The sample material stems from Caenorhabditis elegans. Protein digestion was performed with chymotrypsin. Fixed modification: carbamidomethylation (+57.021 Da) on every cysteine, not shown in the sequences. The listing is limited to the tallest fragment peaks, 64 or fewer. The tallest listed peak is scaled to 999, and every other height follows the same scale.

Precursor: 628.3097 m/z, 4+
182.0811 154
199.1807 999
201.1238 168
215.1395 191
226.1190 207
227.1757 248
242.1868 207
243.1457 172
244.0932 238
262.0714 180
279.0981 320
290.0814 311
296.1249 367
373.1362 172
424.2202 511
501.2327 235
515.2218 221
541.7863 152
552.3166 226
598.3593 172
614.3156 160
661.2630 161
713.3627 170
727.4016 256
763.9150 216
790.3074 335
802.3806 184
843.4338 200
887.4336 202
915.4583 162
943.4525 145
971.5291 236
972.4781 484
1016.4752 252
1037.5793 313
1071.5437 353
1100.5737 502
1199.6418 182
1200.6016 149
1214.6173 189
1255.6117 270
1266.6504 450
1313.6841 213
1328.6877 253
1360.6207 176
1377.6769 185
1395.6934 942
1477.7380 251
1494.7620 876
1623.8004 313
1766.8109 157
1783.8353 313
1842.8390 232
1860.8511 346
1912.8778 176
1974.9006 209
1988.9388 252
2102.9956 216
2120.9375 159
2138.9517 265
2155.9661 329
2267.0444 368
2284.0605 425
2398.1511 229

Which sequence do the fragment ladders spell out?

Precursor at m/z 628.3097 and 4+, hence neutral mass 2509.210 Da.

The y ladder begins at 19.018 (water plus a proton) and is read from the C-terminus:
y1 182.0811: +163.0633 = Y
y2 296.1249: +114.0438 = N
y3 424.2202: +128.0953 = K
y4 552.3166: +128.0964 = K
y? 1037.5793: +485.2627 = unidentified residues
y? 1266.6504: +229.0711 = a gap that may be D + N (this step gives no order)
y? 1395.6934: +129.0430 = E
y? 1494.7620: +99.0686 = V
y? 1623.8004: +129.0384 = E
y? 1783.8353: +160.0349 = C(+57.02)
y? 1912.8778: +129.0425 = E
y? 2155.9661: +243.0883 = a gap that may be D + Q, or E + N, or G + W (this step gives no order)
y? 2284.0605: +128.0944 = K
Interval from the last y ion to the full peptide (MH+): 226.16 = tentatively L/I + L/I

From a start of one proton (1.007), the b ions read from the N-terminal end:
b2 227.1757: +226.1684 = tentatively L/I + L/I
b? 598.3593: +371.1836 = unidentified residues
b? 727.4016: +129.0423 = E
b? 887.4336: +160.0320 = C(+57.02)
b? 1016.4752: +129.0416 = E

Together the steps give <226.1684>K<243.0883>ECEVE<229.0711><485.2627>KKNY, with each open stretch written as its mass.

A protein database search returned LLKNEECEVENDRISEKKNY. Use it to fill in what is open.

LL weighs 226.168, for the gap of 226.1684.
NE weighs 243.086, for the gap of 243.0883.
ND weighs 229.070, for the gap of 229.0711.
RISE weighs 485.260, for the gap of 485.2627.
Peptide mass: 2509.212 Da (calculated).

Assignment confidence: firm
Peak identities:
182.0811,y(1)+
199.1807,a(2)+
201.1238,int. IS
227.1757,b(2)+
242.1868,int. LK
243.1457,int. KN
244.0932,int. NE
279.0981,y(2)-NH3+
290.0814,int. EC
296.1249,y(2)+
373.1362,int. NEE
424.2202,y(3)+
501.2327,int. KNEE
515.2218,int. ENDR
552.3166,y(4)+
598.3593,b(5)+
727.4016,b(6)+
887.4336,b(7)+
1016.4752,b(8)+
1037.5793,y(8)+
1255.6117,prec++
1266.6504,y(10)+
1377.6769,y(11)-H2O+
1395.6934,y(11)+
1477.7380,y(12)-NH3+
1494.7620,y(12)+
1623.8004,y(13)+
1766.8109,y(14)-NH3+
1783.8353,y(14)+
1912.8778,y(15)+
2138.9517,y(17)-NH3+
2155.9661,y(17)+
2267.0444,y(18)-NH3+
2284.0605,y(18)+